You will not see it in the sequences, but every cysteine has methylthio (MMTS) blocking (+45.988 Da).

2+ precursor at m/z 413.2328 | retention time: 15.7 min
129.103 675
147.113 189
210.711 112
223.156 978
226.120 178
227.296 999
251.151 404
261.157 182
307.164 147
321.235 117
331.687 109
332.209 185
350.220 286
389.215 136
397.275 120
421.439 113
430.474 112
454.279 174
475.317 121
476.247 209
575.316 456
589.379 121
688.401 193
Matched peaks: 129.103 (y1-H2O), 147.113 (y1), 223.156 (a2), 251.151 (b2), 261.157 (y2), 332.209 (b3-H2O), 350.220 (b3), 389.215 (y3), 476.247 (y4), 575.316 (y5), 688.401 (y6)
Peptide: HIVSQNK
Certainty: firm, 99%
Precursor mass error: +0.7 ppm
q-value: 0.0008
Neutral mass: 824.451 Da
Order not fixed by the main ion series: none

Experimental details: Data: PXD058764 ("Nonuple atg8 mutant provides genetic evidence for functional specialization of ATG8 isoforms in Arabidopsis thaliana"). Sample organism: Arabidopsis thaliana. Conditions of this sample: strain: Col-0; material: seedlings, 7-day-old; extract: streptavidin pull-down of biotinylated proteins, on-bead trypsin digest. The enzyme used for digestion was trypsin. The mass spectrometer used was Orbitrap Exploris 480, with HCD as the fragmentation method.